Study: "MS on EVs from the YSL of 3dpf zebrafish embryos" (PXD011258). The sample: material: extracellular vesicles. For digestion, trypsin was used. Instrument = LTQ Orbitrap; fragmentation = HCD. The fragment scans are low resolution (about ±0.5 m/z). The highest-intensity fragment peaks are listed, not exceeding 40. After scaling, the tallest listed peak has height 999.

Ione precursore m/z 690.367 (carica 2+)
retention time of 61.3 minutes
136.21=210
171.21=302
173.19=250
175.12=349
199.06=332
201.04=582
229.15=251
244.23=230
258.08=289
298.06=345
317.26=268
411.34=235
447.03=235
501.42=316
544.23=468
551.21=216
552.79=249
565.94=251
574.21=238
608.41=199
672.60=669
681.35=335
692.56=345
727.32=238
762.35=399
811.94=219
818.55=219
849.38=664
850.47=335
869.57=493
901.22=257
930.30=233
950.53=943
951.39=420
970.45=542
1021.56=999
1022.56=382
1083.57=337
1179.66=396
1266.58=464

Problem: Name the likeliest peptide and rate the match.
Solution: {"ISGTATSAFQQLR": "near certain, 99%"}

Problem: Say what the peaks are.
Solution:
1021.56 → y9
950.53 → y8
849.38 → y7
201.04 → b2
544.23 → y4
1266.58 → y12
951.39 → y8 M+1
762.35 → y6
1179.66 → y11
1022.56 → y9 M+1
175.12 → y1
850.47 → y7 M+1
681.35 → prec-H2O(2+)
258.08 → b3
173.19 → a2
552.79 → y10-H2O(2+)